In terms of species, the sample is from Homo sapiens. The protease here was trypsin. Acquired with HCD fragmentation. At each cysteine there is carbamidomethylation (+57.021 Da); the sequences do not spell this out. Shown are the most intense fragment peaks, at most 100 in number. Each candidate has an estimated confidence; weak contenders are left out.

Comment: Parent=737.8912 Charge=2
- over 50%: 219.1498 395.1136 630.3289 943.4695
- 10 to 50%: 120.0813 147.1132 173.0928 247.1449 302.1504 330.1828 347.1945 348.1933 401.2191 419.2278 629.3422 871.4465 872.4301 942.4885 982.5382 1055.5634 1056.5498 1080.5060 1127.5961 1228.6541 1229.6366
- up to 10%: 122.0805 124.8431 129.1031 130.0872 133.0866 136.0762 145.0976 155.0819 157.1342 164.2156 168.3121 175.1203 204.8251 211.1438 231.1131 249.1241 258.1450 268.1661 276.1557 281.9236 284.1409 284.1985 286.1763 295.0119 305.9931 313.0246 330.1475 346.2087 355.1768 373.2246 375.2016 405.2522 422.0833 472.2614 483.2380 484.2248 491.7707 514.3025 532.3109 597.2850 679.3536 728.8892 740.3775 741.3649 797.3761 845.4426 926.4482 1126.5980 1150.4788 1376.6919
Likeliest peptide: VFTAIANQPWAQ(+0.98)K
Certainty: 99%
Alternative assignments: none found
Molecular formula: C69H103N17O19
Precursor mass error: +4.2 ppm
Source protein: 26S proteasome non-ATPase regulatory subunit 5 (PSMD5, Q16401)
Location: 417-429
Neutral mass: 1473.768 Da
Fragment annotation: 120.08 (immonium F), 129.10 (y1-H2O), 130.09 (y1-NH3), 145.10 (internal-TA-CO), 147.11 (y1), 155.08 (internal-TA-H2O), 173.09 (internal-TA), 219.15 (a2), 231.11 (internal-FT-H2O), 247.14 (b2), 249.12 (internal-FT), 258.15 (y2-H2O), 268.17 (internal-TAI-H2O), 276.16 (y2), 284.14 (internal-PW), 286.18 (internal-TAI), 330.18 (b3-H2O), 347.19 (y3), 348.19 (b3), 355.18 (internal-PWA), 401.22 (b4-H2O), 419.23 (b4), 483.24 (internal-QPWA), 514.30 (b5-H2O), 532.31 (b5), 630.33 (y5), 679.35 (y12-H2O²⁺), 728.89 (p-H2O²⁺), 741.36 (y6-NH3), 845.44 (b8), 872.43 (y7), 926.45 (y8-NH3), 942.49 (b9), 943.47 (y8), 1056.55 (y9), 1127.60 (y10), 1228.65 (y11)